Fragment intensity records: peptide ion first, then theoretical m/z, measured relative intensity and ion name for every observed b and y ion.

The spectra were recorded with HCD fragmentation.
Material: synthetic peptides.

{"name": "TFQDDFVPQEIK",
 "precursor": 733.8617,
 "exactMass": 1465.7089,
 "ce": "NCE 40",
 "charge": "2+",
 "mz": [1090.542, 975.515, 860.488, 713.419, 614.351, 607.236, 517.298, 389.239, 260.197, 249.123, 147.113],
 "height": [421, 431, 296, 862, 9999, 242, 701, 1522, 1352, 1495, 2668],
 "ann": ["y9", "y8", "y7", "y6", "y5", "b5", "y4", "y3", "y2", "b2", "y1"]}

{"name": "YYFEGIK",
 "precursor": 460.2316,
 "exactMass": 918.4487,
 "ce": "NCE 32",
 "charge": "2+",
 "mz": [756.393, 593.329, 446.261, 378.700, 327.134, 317.218, 260.197, 147.113],
 "height": [6196, 9999, 2248, 120, 897, 4287, 712, 2189],
 "ann": ["y6", "y5", "y4", "y6^2", "b2", "y3", "y2", "y1"]}

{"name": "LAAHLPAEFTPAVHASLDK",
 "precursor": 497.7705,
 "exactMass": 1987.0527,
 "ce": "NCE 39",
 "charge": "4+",
 "mz": [1038.558, 950.509, 937.510, 840.457, 803.441, 769.420, 674.398, 670.352, 603.361, 533.293, 519.783, 506.309, 469.259, 462.256, 420.732, 402.224, 393.224, 385.214, 375.224, 337.703, 335.680, 313.175, 302.184, 262.140, 256.166, 253.658, 185.128, 147.113],
 "height": [522, 629, 4406, 2295, 1682, 2575, 1747, 5961, 918, 4226, 1456, 7626, 8285, 3340, 1351, 323, 9999, 1836, 922, 273, 2309, 801, 347, 3930, 532, 400, 1830, 8485],
 "ann": ["y10", "b9", "y9", "y8", "b8", "y7", "b7", "y6", "b6", "y5", "y10^2", "b5", "y9^2", "y4", "y8^2", "b8^2", "b4", "y7^2", "y3", "b7^2", "y6^2", "y9^3", "b6^2", "y2", "b3", "b5^2", "b2", "y1"]}

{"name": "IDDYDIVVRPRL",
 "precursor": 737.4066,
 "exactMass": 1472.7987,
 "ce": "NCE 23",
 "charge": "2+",
 "mz": [1186.610, 1089.557, 852.578, 834.388, 739.494, 735.320, 680.865, 671.859, 640.425, 623.351, 622.235, 565.838, 541.357, 484.306, 426.793, 385.256, 370.250, 344.145, 229.118],
 "height": [180, 640, 220, 175, 195, 285, 9477, 954, 172, 9999, 648, 5556, 185, 294, 4958, 889, 326, 312, 1065],
 "ann": ["b10", "b9", "y7", "b7", "y6", "b6", "y11^2", "b11^2", "y5", "y10^2", "b5", "y9^2", "y4", "y8^2", "y7^2", "y3", "y6^2", "b3", "b2"]}

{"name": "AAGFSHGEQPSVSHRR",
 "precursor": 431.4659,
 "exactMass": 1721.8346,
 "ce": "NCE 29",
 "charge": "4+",
 "mz": [838.464, 790.887, 762.377, 741.411, 688.843, 654.379, 645.327, 576.797, 555.311, 551.273, 548.286, 527.594, 508.587, 483.765, 468.279, 459.564, 430.553, 419.736, 371.209, 327.693, 278.159, 234.643, 200.103, 175.119, 143.081],
 "height": [215, 150, 218, 125, 3823, 70, 4033, 9999, 279, 4035, 889, 8461, 1446, 1227, 135, 3642, 5112, 1616, 61, 114, 165, 68, 132, 1132, 2296],
 "ann": ["y7", "y14^2", "y13^2", "y6", "y12^2", "y5", "y11^2", "y10^2", "y4", "y15^3", "y9^2", "y14^3", "y13^3", "y8^2", "y3", "y12^3", "y11^3", "y7^2", "y6^2", "y5^2", "y4^2", "y3^2", "b3", "y1", "b2"]}

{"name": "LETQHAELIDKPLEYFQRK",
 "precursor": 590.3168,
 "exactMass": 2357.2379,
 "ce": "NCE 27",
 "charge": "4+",
 "mz": [1080.584, 922.463, 875.480, 839.962, 809.379, 775.440, 741.404, 718.898, 680.336, 662.356, 609.299, 604.843, 583.989, 540.795, 517.296, 479.601, 461.735, 405.193, 371.206, 340.672, 147.113],
 "height": [1992, 2778, 4702, 4353, 4831, 9999, 2175, 9989, 4433, 4641, 6244, 2771, 2741, 2544, 3452, 1637, 2080, 1863, 1921, 1271, 2756],
 "ann": ["y8", "b8", "y14^2", "y13^2", "b7", "y12^2", "y5", "y11^2", "b6", "y10^2", "b5", "y9^2", "y14^3", "y8^2", "y12^3", "y11^3", "b8^2", "b7^2", "y5^2", "b6^2", "y1"]}